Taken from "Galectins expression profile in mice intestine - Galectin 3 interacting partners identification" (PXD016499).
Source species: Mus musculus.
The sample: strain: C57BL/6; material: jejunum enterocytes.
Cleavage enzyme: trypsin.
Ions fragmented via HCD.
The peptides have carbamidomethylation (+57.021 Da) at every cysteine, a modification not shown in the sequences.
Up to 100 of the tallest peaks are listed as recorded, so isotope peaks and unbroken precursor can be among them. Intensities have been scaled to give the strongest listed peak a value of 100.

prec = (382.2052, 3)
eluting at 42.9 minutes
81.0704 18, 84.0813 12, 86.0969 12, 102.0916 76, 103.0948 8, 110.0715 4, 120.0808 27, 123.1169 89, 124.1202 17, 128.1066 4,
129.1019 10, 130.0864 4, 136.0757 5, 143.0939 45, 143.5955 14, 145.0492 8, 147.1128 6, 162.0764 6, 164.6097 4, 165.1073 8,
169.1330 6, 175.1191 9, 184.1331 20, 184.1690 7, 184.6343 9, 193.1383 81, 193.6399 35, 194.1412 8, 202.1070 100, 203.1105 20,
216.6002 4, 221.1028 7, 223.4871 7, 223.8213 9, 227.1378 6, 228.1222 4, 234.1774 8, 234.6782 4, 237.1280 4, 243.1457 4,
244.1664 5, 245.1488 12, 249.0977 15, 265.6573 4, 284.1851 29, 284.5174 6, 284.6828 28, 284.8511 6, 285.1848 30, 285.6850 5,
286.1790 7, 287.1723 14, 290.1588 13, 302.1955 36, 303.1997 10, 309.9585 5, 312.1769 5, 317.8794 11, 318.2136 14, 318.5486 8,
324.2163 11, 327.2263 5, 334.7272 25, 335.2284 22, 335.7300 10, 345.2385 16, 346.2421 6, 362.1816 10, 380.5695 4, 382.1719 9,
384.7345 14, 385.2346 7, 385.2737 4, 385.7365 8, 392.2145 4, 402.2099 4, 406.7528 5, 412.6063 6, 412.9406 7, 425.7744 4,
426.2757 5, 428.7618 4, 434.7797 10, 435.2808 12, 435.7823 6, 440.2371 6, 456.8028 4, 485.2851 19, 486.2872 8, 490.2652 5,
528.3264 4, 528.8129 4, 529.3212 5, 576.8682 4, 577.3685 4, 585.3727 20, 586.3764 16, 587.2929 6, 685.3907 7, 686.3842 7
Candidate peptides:
1) (-17.03)-QHLPVFQHR	90%
Mods: cyclisation to pyroglutamate on the N-terminus
Calculated monoisotopic mass: 1143.5938 Da
Intensity explained: 8%
Cleavages seen: 7 of 8
Protein: Deaminated glutathione amidase (Nit1, Q8VDK1)
Neutral mass: 1143.594 Da
Peak labels:
120.0808,imm(F)
249.0977,b2
86.0969,imm(L/I)
362.1816,b3
175.1191,y1
686.3842,y5
221.1028,a2
587.2929,y4
440.2371,y3
312.1769,y2
392.2145,y6^2
110.0715,imm(H)